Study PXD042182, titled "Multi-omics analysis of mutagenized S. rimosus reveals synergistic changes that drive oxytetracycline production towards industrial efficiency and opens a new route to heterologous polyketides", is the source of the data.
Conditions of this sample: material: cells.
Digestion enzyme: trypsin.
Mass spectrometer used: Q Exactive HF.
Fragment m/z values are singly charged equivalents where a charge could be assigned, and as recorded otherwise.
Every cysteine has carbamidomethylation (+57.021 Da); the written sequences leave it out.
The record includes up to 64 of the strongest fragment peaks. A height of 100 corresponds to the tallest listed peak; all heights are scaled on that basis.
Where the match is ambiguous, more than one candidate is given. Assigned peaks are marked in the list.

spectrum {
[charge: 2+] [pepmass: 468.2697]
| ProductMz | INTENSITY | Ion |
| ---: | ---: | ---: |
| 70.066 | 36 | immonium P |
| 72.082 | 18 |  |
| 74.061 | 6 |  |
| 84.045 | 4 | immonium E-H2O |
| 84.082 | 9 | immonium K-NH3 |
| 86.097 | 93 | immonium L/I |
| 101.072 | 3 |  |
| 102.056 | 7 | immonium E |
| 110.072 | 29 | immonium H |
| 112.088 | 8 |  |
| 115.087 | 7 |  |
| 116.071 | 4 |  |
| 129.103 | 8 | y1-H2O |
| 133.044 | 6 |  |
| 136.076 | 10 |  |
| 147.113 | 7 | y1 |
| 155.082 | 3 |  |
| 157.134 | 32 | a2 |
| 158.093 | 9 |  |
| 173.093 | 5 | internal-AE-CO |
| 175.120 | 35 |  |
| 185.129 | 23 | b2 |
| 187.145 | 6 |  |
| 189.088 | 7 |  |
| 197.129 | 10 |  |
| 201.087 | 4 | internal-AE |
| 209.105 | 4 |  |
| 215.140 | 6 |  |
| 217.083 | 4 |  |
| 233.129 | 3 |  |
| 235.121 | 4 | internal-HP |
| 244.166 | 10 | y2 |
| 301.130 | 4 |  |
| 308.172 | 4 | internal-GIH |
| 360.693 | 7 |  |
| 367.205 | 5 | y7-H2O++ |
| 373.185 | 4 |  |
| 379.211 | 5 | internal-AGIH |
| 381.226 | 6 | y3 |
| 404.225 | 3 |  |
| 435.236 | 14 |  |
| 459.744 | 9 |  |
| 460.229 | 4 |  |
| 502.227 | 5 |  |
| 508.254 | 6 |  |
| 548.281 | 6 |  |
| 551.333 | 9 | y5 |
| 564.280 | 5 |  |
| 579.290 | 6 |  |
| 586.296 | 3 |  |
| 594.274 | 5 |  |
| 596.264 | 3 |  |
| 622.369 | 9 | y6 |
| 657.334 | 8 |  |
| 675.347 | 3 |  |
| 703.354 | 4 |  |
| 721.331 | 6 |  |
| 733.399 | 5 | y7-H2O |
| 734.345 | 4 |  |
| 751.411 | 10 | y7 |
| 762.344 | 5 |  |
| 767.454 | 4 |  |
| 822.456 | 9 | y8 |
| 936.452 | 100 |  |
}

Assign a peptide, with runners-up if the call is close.
- LAEAGIHPK	0.99

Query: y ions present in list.
y1, y2, y3, y5, y6, y7 and y8.

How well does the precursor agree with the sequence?
The calculated m/z equals 468.2691; accordingly, the error equals +1.3 ppm.